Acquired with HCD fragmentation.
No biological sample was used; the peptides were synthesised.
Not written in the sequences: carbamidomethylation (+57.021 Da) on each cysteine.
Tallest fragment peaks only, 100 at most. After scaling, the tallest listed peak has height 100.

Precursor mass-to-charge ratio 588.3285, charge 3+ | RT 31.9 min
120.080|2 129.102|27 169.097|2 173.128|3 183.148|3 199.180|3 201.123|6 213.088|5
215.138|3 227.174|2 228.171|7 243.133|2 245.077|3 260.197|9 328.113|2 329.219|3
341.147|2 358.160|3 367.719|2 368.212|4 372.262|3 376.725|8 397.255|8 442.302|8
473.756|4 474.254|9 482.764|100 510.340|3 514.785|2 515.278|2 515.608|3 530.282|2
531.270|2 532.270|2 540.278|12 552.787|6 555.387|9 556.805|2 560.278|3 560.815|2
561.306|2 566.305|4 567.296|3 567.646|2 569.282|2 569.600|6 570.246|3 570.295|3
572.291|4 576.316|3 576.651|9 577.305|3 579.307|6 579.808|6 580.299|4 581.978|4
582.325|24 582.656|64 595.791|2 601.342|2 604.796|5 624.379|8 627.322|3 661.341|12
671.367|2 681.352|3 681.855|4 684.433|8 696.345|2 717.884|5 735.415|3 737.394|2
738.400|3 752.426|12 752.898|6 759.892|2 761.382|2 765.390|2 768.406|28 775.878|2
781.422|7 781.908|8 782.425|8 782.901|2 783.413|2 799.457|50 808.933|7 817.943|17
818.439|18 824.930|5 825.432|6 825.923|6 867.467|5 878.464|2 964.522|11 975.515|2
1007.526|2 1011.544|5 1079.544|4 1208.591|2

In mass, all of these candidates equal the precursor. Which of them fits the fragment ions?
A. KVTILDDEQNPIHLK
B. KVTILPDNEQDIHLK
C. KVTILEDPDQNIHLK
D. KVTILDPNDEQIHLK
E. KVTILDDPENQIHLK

Best fit: C

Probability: 99%
Assignments: 260.197 -> y2, 397.255 -> y3, 510.340 -> y4, 624.379 -> y5, 376.725 -> y6 2+, 867.467 -> y7, 964.522 -> y8, 482.764 -> y8 2+, 1079.544 -> y9, 540.278 -> y9 2+, 1208.591 -> y10, 604.796 -> y10 2+, 661.341 -> y11 2+, 717.884 -> y12 2+, 768.406 -> y13 2+, 817.943 -> y14 2+, 228.171 -> b2, 329.219 -> b3, 442.302 -> b4, 555.387 -> b5, 684.433 -> b6, 799.457 -> b7, 1011.544 -> b9, 570.295 -> b10 2+, 627.322 -> b11 2+, 808.933 -> b14 2+, 129.102 -> y1-H2O, 735.415 -> y6-NH3, 368.212 -> y6-NH3 2+, 473.756 -> y8-H2O 2+, 474.254 -> y8-NH3 2+, 531.270 -> y9-H2O 2+, 595.791 -> y10-H2O 2+, 759.892 -> y13-NH3 2+, 782.425 -> b7-NH3, 582.325 -> p-H2O 3+, 582.656 -> p-NH3 3+, 173.128 -> internal VT-CO, 199.180 -> internal IL-CO, 201.123 -> internal VT, 213.088 -> internal DP, 215.138 -> internal TI, 227.174 -> internal IL, 243.133 -> internal LE, 245.077 -> internal ED, 328.113 -> internal DPD, 341.147 -> internal PDQ, 358.160 -> internal LED, 818.439 -> y14 2+ 13C